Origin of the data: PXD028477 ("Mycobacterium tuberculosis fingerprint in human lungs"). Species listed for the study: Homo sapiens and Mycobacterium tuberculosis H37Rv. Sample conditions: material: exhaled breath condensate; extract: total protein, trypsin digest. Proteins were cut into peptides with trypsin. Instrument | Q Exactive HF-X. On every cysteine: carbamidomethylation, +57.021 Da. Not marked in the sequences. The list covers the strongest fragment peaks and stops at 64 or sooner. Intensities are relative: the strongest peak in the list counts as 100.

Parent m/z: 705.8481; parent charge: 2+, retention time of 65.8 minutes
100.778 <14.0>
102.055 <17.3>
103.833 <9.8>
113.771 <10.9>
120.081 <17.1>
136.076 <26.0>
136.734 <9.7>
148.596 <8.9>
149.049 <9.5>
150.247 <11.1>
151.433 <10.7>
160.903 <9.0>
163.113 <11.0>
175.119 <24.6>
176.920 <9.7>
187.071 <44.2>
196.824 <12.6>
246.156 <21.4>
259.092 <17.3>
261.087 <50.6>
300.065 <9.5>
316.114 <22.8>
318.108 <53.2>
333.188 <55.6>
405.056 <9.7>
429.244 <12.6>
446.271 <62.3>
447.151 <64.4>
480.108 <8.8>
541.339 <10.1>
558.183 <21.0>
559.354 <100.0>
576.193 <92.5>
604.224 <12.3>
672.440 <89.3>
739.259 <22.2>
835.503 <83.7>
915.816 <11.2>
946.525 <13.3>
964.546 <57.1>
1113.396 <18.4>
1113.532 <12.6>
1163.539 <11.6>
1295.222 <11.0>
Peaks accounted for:
175.119 → y1
246.156 → y2
333.188 → y3
446.271 → y4
559.354 → y5
672.440 → y6
835.503 → y7
964.546 → y8
261.087 → b2
318.108 → b3
447.151 → b4
576.193 → b5
739.259 → b6
429.244 → y4-NH3
558.183 → b5-H2O
187.071 → int(GE)
259.092 → int(EE)
316.114 → int(GEE)
102.055 → imm(E)
136.076 → imm(Y)
Candidates: {"YN[Ammonia-loss]GEEYLILSAR": "75%"}
Observed mass: 1409.682 Da